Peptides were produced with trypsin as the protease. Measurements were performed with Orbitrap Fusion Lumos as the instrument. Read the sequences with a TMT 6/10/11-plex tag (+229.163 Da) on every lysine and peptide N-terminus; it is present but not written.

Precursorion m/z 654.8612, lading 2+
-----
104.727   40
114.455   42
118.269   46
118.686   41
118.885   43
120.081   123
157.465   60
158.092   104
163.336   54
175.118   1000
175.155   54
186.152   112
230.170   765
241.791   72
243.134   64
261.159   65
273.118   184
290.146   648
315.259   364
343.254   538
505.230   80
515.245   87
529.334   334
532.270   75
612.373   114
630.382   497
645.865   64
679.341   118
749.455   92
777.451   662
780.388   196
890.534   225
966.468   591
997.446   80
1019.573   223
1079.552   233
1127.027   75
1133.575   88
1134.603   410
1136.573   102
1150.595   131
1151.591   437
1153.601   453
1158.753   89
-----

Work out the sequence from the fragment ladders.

At charge 2+, a precursor m/z of 654.8612 gives a neutral mass of 1307.708 Da.

y series from the C-terminal end, starting value H2O + H+ (19.018):
y1 175.118: +156.100 = R
y2 290.146: +115.028 = D
y4 532.270: +242.124 = maybe E + L/I; order not shown
y5 679.341: +147.071 = F
y6 780.388: +101.047 = T
y7 966.468: +186.080 = W
Whole peptide (MH+) minus the last y ion: 342.25 = L/I with the terminal +229.16

b ladder, read from the N-terminal end, beginning with a proton (1.007):
b1 343.254: +342.247 = L/I with the terminal +229.16
b2 529.334: +186.080 = W
b3 630.382: +101.048 = T
b4 777.451: +147.069 = F
b5 890.534: +113.083 = L/I
b6 1019.573: +129.039 = E
b7 1134.603: +115.030 = D
The gap from the last b ion to the whole peptide (MH+, less water) is 156.10, which corresponds to R

Match: LWTFLEDR, calculated mass 1307.708 Da. The steps do not tell L from I, so the letters chosen there are not shown by the ladders.

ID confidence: secure
Explained peaks:
120.081 → F immonium
158.092 → y(1)-NH3+
175.118 → y(1)+
230.170 → cleaved tag
243.134 → LE internal
261.159 → FL internal
273.118 → y(2)-NH3+
290.146 → y(2)+
315.259 → a(1)+
343.254 → b(1)+
505.230 → FLED internal
515.245 → y(4)-NH3+
529.334 → b(2)+
532.270 → y(4)+
612.373 → b(3)-H2O+
630.382 → b(3)+
679.341 → y(5)+
749.455 → a(4)+
777.451 → b(4)+
780.388 → y(6)+
890.534 → b(5)+
966.468 → y(7)+
1019.573 → b(6)+
1134.603 → b(7)+